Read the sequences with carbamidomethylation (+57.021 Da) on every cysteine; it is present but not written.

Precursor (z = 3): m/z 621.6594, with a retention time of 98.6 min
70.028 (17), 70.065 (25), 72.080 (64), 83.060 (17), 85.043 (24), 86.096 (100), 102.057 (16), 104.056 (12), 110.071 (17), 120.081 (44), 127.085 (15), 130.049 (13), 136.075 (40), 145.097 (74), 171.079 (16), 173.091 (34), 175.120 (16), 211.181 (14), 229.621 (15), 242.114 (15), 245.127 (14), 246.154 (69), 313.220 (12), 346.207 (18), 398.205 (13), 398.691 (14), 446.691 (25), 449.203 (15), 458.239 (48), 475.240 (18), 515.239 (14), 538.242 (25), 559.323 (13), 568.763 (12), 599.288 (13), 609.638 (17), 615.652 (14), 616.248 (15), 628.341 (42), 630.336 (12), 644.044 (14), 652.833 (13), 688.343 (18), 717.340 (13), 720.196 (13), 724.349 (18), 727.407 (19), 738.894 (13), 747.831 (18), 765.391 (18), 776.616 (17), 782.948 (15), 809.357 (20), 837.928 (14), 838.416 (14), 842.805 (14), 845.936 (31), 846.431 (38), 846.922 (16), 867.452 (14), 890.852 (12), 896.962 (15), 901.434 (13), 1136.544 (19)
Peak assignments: 70.065 P immonium, 72.080 V immonium, 86.096 L/I immonium, 145.097 a(2), 173.091 b(2), 175.120 y(1), 229.621 y(4)^2, 242.114 b(3)-H2O, 246.154 y(2), 458.239 y(4), 475.240 y(9)^2, 615.652 precursor-H2O^3, 628.341 y(6), 652.833 y(12)^2, 727.407 y(7), 845.936 y(16)^2, 846.431 y(16)^2 M+1, 1136.544 b(11)
Rank 1: ATSEAVELLEAVGIPDAR, carrying a sodium ion in place of a proton (+21.982 Da) at an undetermined site, probability 40%
Precursor neutral mass: 1861.956 Da

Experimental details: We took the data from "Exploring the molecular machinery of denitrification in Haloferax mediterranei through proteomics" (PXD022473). Taxon: Haloferax mediterranei ATCC 33500. Conditions of this sample: strain: R-4 (ATCC 33500); material: membrane fraction (detergent micelles); genotype: wild type; treatment: anaerobic with 50 mM nitrate (denitrifying); time: 6 days anaerobic incubation; medium: 20% salt water with 0.5% yeast extract; extract: Triton X-100 solubilised membrane proteins; method: reversed-phase peptide LC, positive ESI QTOF, Auto MS/MS. The proteins had been digested by trypsin. Method used for fragmentation: CID.